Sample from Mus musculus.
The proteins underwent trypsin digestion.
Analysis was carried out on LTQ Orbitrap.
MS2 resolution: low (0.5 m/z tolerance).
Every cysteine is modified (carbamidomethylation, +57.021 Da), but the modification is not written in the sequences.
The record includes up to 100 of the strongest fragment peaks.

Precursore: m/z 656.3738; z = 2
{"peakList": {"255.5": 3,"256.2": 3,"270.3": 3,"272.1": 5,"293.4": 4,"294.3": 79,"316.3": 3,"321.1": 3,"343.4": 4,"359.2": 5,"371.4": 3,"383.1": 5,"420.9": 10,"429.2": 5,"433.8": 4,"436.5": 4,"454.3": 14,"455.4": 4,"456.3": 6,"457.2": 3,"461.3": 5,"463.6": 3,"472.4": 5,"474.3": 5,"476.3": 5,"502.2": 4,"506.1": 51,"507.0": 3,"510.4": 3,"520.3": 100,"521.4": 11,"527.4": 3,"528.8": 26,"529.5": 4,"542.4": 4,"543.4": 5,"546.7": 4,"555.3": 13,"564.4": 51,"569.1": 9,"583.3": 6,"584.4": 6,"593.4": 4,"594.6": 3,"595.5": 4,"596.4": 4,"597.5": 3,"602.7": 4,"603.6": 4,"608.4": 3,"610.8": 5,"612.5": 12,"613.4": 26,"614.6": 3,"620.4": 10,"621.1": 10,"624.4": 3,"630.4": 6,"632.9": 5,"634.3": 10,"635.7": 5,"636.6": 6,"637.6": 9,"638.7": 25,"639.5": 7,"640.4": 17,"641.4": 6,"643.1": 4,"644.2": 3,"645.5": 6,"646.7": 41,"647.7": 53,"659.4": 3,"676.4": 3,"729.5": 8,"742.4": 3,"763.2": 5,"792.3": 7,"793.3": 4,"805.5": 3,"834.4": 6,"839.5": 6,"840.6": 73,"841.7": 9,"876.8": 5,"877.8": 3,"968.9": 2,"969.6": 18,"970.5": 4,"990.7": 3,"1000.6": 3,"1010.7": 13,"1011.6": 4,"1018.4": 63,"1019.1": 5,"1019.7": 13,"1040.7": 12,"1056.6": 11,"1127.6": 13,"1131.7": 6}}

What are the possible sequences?
ALASEWK(+6)PEIR(+6)
How sure: 99%

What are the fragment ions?
b3 = 256.2, y2 = 294.3, y6++ = 420.9, b5-H2O = 454.3, b5-H2O iso1 = 455.4, b5 = 472.4, y4 = 520.3, y4 iso1 = 521.4, y8++ = 528.8, y9-H2O++ = 555.3, y9++ = 564.4, y10++ = 621.1, y5-H2O = 636.6, b6-H2O = 640.4, b6-H2O iso1 = 641.4, parent-H2O++ = 647.7, b7 = 792.3, b7 iso1 = 793.3, y6 = 840.6, y6 iso1 = 841.7, y7 = 969.6, y7 iso1 = 970.5, b9-H2O = 1000.6, b9 = 1018.4, y8 = 1056.6, y9 = 1127.6, b10 = 1131.7

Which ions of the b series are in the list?
b3, b5, b7, b9 and b10.

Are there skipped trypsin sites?
Zero missed sites.

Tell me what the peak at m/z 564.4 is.
Peak m/z 564.4 -> y9++: the last 9 residues (ASEWKPEIR), charge 2+.